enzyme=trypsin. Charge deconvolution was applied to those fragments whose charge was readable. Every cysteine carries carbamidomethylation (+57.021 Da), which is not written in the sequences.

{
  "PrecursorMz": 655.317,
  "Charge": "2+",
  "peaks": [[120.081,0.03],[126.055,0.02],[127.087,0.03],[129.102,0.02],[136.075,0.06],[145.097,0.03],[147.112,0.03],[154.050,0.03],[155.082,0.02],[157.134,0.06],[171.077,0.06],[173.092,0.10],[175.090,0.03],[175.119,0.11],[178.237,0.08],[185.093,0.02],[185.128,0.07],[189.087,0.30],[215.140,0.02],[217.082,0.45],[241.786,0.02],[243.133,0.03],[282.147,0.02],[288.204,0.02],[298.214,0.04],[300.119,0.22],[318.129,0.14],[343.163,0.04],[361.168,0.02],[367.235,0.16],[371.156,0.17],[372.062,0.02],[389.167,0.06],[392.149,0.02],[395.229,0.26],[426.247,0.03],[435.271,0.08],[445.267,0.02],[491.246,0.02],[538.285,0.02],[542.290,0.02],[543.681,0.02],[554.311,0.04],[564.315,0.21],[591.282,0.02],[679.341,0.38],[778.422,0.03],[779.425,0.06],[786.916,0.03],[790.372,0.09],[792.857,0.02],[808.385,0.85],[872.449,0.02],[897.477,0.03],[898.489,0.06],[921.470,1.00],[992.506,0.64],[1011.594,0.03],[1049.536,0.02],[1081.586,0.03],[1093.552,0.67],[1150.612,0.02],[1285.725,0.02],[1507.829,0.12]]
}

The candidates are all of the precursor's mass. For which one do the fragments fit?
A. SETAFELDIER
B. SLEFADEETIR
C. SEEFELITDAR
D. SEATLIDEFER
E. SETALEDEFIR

Best fit: E

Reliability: secure
Fragment assignments: {"120.081": "immonium F", "145.097": "int(TA-28)", "155.082": "int(TA-18)", "157.134": "int(AL-28)", "173.092": "int(TA)", "175.119": "y1", "185.128": "int(AL)", "189.087": "a2", "215.140": "int(LE-28)", "217.082": "b2", "243.133": "int(LE)", "288.204": "y2", "300.119": "b3-18", "318.129": "b3", "371.156": "b4-18", "389.167": "b4", "435.271": "y3", "564.315": "y4", "679.341": "y5", "790.372": "y6-18", "808.385": "y6", "921.470": "y7", "992.506": "y8", "1093.552": "y9"}